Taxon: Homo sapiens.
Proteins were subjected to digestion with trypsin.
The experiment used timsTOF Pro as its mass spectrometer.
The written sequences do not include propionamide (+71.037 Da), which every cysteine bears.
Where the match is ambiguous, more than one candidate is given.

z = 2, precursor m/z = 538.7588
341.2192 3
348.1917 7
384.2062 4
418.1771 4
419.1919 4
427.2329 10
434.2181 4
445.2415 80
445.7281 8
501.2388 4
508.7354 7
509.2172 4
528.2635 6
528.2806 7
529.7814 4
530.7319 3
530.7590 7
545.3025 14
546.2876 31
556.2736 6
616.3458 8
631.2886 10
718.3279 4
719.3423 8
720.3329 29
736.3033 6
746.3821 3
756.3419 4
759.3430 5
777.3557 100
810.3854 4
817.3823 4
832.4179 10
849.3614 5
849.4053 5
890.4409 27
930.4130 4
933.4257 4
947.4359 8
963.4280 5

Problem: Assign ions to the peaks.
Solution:
  777.36 y8
  445.24 y5
  546.29 y6
  720.33 y7
  890.44 y9
  427.23 y5-H2O
  445.73 y9(2+)
  528.28 y6-H2O
  348.19 y4
  759.34 y8-H2O
  930.41 b10

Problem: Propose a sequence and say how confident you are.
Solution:
1. ADIGCTPGSGK: 99%

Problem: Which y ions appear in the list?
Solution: y4, y5, y6, y7, y8 and y9.

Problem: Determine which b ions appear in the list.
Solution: b10.

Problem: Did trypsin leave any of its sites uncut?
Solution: There are none.